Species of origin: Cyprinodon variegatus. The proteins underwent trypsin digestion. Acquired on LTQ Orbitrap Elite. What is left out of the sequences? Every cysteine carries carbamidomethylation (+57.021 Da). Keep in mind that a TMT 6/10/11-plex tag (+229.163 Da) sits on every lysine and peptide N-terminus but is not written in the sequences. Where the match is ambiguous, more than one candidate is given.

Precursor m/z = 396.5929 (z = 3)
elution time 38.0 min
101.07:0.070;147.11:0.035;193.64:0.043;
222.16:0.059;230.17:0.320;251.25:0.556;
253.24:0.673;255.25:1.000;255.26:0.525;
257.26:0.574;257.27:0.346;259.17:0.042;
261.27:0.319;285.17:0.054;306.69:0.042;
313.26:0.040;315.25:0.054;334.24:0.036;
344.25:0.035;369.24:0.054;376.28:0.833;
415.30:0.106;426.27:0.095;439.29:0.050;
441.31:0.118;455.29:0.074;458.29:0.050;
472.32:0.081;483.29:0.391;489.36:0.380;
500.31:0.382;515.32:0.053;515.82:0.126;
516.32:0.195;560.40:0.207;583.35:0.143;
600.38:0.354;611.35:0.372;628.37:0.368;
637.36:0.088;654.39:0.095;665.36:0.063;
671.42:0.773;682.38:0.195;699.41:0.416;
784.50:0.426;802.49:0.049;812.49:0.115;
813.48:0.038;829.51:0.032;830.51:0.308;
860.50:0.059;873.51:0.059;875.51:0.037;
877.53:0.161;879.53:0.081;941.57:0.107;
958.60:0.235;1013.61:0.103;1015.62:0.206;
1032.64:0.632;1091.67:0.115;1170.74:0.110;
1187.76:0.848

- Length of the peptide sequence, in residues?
  Residues: 7.

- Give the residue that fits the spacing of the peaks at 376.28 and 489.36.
  The spacing of 113.08 matches leucine or isoleucine (L/I), whose residue mass is 113.08.

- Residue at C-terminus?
  K (lysine).

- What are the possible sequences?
  RGGQALK (prob. 0.95)

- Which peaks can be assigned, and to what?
  101.07	imm Q
193.64	b1^2
230.17	intact tag
376.28	y1
415.30	a2
426.27	b2-17
472.32	a3
483.29	b3-17
489.36	y2
500.31	b3
560.40	y3
600.38	a4
611.35	b4-17
628.37	b4
671.42	a5
682.38	b5-17
699.41	b5
784.50	a6
802.49	y6
812.49	b6
1187.76	precursor